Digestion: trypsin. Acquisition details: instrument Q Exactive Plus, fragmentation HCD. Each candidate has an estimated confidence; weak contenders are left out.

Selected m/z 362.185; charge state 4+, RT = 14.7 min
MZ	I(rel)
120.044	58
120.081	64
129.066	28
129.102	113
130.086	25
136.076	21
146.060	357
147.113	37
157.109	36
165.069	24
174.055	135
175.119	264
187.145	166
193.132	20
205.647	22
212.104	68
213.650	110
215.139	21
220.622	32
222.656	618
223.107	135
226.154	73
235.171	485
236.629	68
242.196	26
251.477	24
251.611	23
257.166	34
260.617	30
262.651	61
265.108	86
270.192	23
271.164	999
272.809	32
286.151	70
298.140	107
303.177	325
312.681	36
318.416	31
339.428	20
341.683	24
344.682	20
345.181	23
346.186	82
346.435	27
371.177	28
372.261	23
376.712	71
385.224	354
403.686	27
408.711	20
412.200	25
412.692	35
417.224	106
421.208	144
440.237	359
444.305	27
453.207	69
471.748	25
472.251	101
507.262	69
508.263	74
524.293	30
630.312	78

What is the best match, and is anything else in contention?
{"RIRDM[Oxidation]QW[Trp->Kynurenin]HQR": 0.90}

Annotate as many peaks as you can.
157.109 y1-H2O; 175.119 y1; 213.650 b3²⁺; 220.622 y3²⁺; 242.196 a2; 262.651 b4-NH3²⁺; 270.192 b2; 271.164 b4²⁺; 272.809 b6³⁺; 286.151 y2-NH3; 303.177 y2; 344.682 b5²⁺; 346.186 prec-CH4SO⁴⁺; 346.435 prec-CH4SO⁴⁺ iso1; 371.177 y5-NH3²⁺; 408.711 b6²⁺; 421.208 y6-CH4SO²⁺; 440.237 y3; 453.207 y6²⁺; 524.293 b4-NH3; 630.312 y4